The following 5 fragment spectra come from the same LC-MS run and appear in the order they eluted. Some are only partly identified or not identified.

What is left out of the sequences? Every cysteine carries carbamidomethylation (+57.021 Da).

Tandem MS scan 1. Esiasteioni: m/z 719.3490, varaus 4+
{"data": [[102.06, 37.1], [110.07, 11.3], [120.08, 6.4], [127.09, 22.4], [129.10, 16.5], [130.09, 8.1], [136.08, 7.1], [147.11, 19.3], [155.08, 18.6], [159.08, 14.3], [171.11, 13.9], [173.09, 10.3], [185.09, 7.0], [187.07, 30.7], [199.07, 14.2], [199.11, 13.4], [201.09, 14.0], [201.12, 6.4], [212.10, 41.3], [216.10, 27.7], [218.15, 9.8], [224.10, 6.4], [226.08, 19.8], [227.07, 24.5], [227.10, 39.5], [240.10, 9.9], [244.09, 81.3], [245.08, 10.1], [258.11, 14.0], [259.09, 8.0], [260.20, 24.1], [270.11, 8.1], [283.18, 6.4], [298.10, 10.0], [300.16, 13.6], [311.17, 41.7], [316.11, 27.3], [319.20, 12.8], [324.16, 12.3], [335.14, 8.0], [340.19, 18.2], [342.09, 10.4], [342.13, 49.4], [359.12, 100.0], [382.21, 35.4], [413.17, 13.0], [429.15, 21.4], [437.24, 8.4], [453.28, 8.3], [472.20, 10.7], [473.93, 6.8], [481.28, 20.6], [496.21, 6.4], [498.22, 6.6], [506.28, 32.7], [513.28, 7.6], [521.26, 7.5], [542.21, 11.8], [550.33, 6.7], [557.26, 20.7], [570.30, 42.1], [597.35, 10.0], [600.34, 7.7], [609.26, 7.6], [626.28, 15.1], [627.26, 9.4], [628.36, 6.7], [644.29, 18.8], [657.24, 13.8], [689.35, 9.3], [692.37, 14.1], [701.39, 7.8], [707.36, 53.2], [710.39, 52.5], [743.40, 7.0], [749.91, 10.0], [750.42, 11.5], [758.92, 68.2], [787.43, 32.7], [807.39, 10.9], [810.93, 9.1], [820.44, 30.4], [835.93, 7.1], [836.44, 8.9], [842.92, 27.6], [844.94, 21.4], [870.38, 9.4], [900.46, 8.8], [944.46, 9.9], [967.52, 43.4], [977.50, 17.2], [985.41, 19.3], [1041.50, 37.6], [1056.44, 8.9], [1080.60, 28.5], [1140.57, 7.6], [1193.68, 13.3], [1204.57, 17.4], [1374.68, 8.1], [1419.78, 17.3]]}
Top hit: unidentified

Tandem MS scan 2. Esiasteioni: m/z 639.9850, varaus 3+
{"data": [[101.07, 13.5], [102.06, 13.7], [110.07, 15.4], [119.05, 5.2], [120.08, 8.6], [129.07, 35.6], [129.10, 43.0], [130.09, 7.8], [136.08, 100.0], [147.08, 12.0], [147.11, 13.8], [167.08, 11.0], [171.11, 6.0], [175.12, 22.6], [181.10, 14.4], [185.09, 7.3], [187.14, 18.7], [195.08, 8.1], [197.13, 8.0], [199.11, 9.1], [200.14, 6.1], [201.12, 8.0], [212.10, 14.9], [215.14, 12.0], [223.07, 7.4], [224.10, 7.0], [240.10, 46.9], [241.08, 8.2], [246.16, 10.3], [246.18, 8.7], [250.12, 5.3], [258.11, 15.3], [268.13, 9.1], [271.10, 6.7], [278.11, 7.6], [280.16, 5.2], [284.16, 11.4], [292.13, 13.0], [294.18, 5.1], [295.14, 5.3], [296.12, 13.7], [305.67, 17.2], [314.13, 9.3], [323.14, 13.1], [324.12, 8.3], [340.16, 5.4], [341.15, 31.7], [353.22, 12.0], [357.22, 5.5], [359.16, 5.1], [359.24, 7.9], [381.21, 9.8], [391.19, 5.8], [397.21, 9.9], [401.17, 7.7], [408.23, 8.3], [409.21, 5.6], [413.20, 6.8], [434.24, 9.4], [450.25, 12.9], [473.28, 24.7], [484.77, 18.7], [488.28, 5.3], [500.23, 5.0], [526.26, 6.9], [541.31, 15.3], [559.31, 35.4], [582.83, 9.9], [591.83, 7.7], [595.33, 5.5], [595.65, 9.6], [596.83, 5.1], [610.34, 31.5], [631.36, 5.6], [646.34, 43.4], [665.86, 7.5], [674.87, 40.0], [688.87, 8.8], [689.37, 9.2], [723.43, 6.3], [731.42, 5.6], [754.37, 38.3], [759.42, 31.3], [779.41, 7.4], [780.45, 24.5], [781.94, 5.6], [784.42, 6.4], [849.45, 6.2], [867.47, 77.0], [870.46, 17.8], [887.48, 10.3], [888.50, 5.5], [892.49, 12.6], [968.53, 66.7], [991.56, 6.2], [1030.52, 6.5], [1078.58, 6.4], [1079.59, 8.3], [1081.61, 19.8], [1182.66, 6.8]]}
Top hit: no confident match
Some peaks fit a peptide that may have been co-isolated: GGDKPALDLYQLSPSEVK, 3+, precursor 639.67. Ions: y1 147.11, y2 246.18, b6 526.26, y5 559.31, y6 646.34, b8 754.37, y7 759.42, y8 887.48, b10 1030.52

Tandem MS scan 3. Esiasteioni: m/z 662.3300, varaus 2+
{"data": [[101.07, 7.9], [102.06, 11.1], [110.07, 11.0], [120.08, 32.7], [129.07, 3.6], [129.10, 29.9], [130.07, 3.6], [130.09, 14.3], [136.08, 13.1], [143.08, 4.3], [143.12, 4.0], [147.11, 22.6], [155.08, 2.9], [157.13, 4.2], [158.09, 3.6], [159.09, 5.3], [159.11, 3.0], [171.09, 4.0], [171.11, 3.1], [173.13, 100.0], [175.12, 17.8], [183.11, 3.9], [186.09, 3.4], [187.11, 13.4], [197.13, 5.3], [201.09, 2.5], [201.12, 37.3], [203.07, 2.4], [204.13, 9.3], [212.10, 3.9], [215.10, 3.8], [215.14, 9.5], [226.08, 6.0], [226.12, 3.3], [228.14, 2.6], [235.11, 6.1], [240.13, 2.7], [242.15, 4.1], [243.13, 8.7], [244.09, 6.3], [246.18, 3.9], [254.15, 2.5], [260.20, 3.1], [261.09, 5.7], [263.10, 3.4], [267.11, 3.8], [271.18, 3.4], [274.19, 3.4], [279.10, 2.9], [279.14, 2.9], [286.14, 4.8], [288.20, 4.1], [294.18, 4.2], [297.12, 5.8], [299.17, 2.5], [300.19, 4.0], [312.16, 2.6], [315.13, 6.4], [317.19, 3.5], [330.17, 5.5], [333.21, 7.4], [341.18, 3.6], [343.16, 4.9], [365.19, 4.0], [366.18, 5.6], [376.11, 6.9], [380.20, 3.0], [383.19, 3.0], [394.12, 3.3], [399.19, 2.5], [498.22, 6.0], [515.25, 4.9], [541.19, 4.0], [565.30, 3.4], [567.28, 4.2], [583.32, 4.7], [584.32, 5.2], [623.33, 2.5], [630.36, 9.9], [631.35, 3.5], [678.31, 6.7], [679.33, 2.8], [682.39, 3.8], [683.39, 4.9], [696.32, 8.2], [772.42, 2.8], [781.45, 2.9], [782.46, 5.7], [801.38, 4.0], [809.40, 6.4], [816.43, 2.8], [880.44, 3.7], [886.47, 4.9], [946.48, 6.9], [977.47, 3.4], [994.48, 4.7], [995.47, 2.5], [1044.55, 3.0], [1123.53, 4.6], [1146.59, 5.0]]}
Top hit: not identified

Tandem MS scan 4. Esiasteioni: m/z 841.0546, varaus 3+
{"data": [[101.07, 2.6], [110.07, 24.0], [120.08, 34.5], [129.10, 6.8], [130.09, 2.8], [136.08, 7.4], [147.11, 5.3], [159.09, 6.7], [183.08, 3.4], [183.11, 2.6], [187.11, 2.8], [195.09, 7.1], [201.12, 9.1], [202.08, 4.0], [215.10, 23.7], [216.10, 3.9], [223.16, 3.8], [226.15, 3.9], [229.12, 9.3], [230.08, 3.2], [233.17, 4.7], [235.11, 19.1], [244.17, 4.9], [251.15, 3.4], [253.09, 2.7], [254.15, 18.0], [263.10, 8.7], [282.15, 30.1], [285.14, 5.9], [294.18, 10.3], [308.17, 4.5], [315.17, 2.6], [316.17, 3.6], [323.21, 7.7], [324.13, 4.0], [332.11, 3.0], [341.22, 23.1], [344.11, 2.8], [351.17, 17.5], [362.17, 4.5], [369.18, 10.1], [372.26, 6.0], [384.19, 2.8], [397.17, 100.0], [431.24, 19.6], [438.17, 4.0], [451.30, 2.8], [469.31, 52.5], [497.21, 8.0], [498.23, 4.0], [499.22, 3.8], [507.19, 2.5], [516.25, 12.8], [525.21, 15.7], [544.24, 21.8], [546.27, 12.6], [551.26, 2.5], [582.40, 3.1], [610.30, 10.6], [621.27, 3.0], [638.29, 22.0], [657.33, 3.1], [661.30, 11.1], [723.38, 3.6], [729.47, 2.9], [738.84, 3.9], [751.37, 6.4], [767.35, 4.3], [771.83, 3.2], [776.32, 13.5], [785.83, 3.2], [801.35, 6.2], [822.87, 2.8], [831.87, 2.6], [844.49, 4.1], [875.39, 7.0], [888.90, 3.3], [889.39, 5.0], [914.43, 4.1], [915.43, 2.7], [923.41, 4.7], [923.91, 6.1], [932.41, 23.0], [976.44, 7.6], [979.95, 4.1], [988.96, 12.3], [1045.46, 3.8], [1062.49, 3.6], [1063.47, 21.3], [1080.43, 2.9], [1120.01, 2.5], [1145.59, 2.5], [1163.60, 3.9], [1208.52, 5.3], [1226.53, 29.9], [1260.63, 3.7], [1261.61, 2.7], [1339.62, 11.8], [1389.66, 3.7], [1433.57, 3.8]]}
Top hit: not identified

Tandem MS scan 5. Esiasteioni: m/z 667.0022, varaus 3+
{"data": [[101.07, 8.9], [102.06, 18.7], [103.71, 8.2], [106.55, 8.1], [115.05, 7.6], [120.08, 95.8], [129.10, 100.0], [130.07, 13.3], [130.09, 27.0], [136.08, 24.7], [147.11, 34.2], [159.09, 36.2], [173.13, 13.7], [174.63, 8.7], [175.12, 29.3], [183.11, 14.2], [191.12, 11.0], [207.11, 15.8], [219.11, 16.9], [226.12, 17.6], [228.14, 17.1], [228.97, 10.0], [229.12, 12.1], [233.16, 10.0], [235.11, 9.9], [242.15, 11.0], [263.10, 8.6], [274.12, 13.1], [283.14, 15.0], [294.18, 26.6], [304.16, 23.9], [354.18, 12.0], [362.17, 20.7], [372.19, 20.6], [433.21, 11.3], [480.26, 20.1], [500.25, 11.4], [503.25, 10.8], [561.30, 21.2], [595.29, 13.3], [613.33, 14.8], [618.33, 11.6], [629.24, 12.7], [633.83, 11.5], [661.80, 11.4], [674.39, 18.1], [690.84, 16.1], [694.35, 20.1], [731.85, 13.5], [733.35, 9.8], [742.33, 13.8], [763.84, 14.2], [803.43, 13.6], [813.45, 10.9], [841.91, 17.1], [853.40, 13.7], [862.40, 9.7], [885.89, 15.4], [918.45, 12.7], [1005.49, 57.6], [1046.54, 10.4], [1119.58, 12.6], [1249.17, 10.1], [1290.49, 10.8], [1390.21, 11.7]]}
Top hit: no reliable match

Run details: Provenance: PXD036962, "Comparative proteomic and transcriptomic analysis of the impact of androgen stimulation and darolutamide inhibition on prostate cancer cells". The sample analysed here came from Homo sapiens. Cleaved with trypsin. The mass spectrometer used was Q Exactive Plus, with HCD as the fragmentation method.